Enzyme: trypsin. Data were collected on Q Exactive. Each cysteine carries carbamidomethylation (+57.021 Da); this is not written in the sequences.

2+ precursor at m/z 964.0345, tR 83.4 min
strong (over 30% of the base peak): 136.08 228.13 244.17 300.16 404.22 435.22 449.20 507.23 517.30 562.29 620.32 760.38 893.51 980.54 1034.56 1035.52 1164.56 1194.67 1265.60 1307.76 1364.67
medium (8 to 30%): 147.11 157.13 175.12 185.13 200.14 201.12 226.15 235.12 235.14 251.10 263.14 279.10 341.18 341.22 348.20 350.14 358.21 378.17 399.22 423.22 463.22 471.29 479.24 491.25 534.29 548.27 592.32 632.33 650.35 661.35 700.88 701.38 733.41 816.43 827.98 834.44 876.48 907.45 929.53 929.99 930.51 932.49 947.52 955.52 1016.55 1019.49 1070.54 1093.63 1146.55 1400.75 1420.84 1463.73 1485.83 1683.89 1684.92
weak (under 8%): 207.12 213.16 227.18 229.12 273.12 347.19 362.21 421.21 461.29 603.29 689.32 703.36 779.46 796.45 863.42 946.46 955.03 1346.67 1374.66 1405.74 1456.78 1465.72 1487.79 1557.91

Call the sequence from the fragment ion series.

The precursor sits at m/z 964.0345 with charge 2+, so the neutral mass is 1926.054 Da.

y ladder from the C-terminus, baseline water + proton = 19.018:
y1 147.11: +128.09 = K
y2 244.17: +97.06 = P
y3 358.21: +114.04 = N
y4 471.29: +113.08 = L/I
y? 796.45: +325.16 = residues not identified by this step
y? 893.51: +97.06 = P
y? 980.54: +87.03 = S
y? 1093.63: +113.09 = L/I
y? 1194.67: +101.04 = T
y? 1307.76: +113.09 = L/I
y? 1420.84: +113.08 = L/I
y? 1557.91: +137.07 = H
From the last y ion to the intact peptide (MH+): 369.15 = residues not identified by this step

The b ladder begins at 1.007 (a proton) and is read from the N-terminus:
b? 273.12: +272.11 = residues not identified by this step
b? 507.23: +234.11 = a gap, perhaps A + Y, or F + S, or H + P
b? 620.32: +113.09 = L/I
b? 733.41: +113.09 = L/I
b? 834.44: +101.03 = T
b? 947.52: +113.08 = L/I
b? 1034.56: +87.04 = S
b? 1456.78: +422.22 = residues not identified by this step
b? 1683.89: +227.11 = a gap, perhaps L/I + N, or Q + V
Last b ion to whole peptide (MH+, less water): 225.16 = a gap, perhaps K + P

b 273.12 plus y 1557.91 differs from the neutral mass plus two protons by 97.04 = P

That gives <gap 272.11>PHLLTLSP<gap 325.16>LNPK; these steps do not settle the rest. I and L are not distinguished.

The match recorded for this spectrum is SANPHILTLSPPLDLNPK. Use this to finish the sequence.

272.11 Da is SAN, whose residues add up to 272.112.
325.16 Da is PLD, whose residues add up to 325.164.
Whole peptide: calculated 1926.057 Da, measured 1926.054.

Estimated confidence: very high, 99%
Interpreted peaks:
y(8): 893.51
y(12): 1307.76
b(6): 620.32
b(5): 507.23
y(2): 244.17
y(9): 980.54
y(11): 1194.67
b(10): 1034.56
b(7): 733.41
y(4): 471.29
y(15)^2+: 827.98
y(10): 1093.63
y(13): 1420.84
a(6): 592.32
a(5): 479.24
b(9)-18: 929.53
b(16): 1683.89
PPLDLN internal: 650.35
b(10)-18: 1016.55
b(8): 834.44
y(3): 358.21
y(1): 147.11
b(9)-17: 930.51
PHI internal: 348.20
PPLD internal: 423.22
y(8)-17: 876.48
b(9): 947.52
precursor-17^2+: 955.52
TLSP internal: 399.22
b(8)-18: 816.43
y(2)-18: 226.15
y(3)-17: 341.18
b(6)-17: 603.29
y(14): 1557.91
y(14)^2+: 779.46
y(7): 796.45
b(3): 273.12
precursor-18^2+: 955.03
PHIL internal: 461.29
b(14): 1456.78